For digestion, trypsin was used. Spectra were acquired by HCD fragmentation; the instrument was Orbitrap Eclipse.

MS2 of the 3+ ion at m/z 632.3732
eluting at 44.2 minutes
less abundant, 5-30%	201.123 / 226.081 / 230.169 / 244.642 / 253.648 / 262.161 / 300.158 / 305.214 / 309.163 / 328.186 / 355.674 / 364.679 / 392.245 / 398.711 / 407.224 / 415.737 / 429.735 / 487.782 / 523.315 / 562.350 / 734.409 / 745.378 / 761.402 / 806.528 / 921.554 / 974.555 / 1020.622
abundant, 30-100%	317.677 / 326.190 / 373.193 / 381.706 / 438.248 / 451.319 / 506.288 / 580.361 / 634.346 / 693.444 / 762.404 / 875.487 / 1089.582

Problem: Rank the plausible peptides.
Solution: (+304.21)-SNQQLVDIIEK(+304.21)
Match probability: 0.99

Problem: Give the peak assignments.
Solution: 305.214 -> whole tag | 328.186 -> int(LVD) | 392.245 -> b1 | 451.319 -> y1 | 506.288 -> b2 | 562.350 -> y2-H2O | 580.361 -> y2 | 634.346 -> b3 | 693.444 -> y3 | 734.409 -> a4 | 745.378 -> b4-NH3 | 762.404 -> b4 | 806.528 -> y4 | 875.487 -> b5 | 921.554 -> y5 | 974.555 -> b6 | 1020.622 -> y6 | 1089.582 -> b7

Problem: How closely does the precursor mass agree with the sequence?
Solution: With a calculated m/z of 632.3746, the error comes to -2.3 ppm.

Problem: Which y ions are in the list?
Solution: y1, y2, y3, y4, y5 and y6.